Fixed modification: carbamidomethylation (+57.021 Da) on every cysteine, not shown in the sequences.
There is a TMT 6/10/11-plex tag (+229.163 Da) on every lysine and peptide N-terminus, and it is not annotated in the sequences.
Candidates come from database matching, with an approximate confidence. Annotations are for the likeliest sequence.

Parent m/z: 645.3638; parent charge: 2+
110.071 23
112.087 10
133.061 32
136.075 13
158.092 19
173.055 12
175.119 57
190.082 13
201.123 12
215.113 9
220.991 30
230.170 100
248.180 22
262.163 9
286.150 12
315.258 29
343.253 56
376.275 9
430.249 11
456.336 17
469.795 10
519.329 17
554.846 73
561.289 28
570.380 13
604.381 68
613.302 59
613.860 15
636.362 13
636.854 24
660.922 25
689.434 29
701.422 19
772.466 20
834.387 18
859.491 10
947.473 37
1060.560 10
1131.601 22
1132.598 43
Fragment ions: 112.087 imm. R-NH3 | 158.092 y1-NH3 | 175.119 y1 | 215.113 y2-NH3 | 230.170 cleaved tag | 286.150 y3-NH3 | 315.258 a1 | 343.253 b1 | 456.336 b2 | 570.380 b3 | 636.362 precursor-H2O++ | 636.854 precursor-NH3++ | 701.422 b4 | 772.466 b5 | 834.387 y8 | 859.491 b6 | 947.473 y9
Candidate peptides:
  IINMASQAGR (confidence 99%)
Matched intensity: 44%
Backbone bonds with an ion: 7 of 9
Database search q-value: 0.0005
Observed mass: 1288.713 Da

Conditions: The sample originates from Oceanidesulfovibrio marinus. The digestion used trypsin. Instrument used: Q Exactive Plus. Fragmentation used: HCD.